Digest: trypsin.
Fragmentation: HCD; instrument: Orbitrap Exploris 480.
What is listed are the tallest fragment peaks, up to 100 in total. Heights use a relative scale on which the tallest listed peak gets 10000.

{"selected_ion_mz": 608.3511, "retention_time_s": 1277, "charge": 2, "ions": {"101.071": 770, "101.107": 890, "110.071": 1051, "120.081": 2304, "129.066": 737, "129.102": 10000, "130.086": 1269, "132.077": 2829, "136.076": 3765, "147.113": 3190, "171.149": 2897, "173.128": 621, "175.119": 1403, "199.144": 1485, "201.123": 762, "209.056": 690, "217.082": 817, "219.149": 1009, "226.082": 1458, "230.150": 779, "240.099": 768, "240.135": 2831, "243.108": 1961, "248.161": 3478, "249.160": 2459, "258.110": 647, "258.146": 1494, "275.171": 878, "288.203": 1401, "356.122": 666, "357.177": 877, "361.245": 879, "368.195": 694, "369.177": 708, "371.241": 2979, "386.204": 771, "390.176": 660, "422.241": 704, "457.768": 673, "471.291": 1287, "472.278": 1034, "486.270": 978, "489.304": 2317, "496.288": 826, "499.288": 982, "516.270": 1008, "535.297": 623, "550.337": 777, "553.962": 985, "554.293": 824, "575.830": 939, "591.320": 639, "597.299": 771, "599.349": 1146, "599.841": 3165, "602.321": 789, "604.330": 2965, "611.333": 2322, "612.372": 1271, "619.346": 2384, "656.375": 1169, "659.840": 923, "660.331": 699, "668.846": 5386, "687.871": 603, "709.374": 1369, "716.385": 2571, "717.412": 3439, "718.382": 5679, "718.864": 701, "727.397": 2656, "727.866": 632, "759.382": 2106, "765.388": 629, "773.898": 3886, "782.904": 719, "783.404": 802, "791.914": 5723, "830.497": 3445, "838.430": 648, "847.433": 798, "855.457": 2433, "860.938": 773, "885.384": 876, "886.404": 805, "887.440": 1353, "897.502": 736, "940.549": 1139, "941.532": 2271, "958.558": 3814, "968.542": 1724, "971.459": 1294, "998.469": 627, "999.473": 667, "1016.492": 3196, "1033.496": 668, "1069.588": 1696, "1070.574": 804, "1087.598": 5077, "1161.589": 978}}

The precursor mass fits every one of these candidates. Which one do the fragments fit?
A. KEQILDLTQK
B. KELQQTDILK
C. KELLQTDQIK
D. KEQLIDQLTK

The answer is D.

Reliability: 0.99
Fragment annotation:
101.071 immonium Q
101.107 a(1)
129.102 y(1)-H2O
130.086 y(1)-NH3
147.113 y(1)
230.150 a(2)
240.135 b(2)-H2O
248.161 y(2)
258.146 b(2)
357.177 internal-IDQ
361.245 y(3)
368.195 b(3)-H2O
369.177 b(3)-NH3
386.204 b(3)
471.291 y(4)-H2O
472.278 y(4)-NH3
489.304 y(4)
499.288 b(4)
535.297 b(9)^2+
599.349 parent-H2O^2+
599.841 parent-NH3^2+
604.330 y(5)
612.372 b(5)
717.412 y(6)
727.397 b(6)
830.497 y(7)
838.430 b(7)-NH3
855.457 b(7)
940.549 y(8)-H2O
941.532 y(8)-NH3
958.558 y(8)
968.542 b(8)
1069.588 b(9)
1070.574 y(9)-NH3
1087.598 y(9)
Likely co-fragmented peptide: VVEQCGLDPVR/2 at m/z 607.81, with y(1) 175.119, b(2) 199.144, y(3) 371.241, y(4) 486.270, y(6) 656.375, y(7) 759.382, y(8) 887.440